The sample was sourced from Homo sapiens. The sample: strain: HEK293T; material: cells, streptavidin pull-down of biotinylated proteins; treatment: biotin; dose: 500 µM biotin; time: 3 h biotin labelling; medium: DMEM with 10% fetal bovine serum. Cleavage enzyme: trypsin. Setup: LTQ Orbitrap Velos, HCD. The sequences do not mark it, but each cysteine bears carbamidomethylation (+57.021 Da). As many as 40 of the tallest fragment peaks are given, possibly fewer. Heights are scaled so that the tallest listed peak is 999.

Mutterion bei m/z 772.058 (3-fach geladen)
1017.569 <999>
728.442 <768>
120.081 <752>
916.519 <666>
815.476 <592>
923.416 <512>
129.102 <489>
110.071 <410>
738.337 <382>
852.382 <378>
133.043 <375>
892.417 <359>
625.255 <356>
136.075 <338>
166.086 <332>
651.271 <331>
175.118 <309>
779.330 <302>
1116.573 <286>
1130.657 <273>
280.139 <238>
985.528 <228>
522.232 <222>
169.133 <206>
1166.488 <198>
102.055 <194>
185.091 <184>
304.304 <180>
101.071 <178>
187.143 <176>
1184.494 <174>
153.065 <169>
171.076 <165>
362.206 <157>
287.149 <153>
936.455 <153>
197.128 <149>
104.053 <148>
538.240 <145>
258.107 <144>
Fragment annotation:
y1	166.09
y3	362.21
y6	728.44
y7	815.48
y8	916.52
y9	1017.57
y10	1130.66
b3	280.14
b6	625.26
b7	738.34
b8	852.38
b9	923.42
b11	1184.49
b11-H2O	1166.49
int. PV-CO	169.13
int. SP	185.09
int. PV	197.13
imm(E)	102.06
imm(H)	110.07
imm(F)	120.08
imm(C(cam))	133.04
Assignment: AAHTEDINACTLTTSPRLPVF
Posterior probability: 0.99
Not ruled out: none
Intensity explained: 65% | Bond coverage: 12 of 20 | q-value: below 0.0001 | Protein match: RAF proto-oncogene serine/threonine-protein kinase (RAF1, P04049) | Position in protein: 628-648 | Taxon: Homo sapiens | Residues the ladder does not order: A1-H3, T4-D6, C10-T11, P16-L18, P19-V20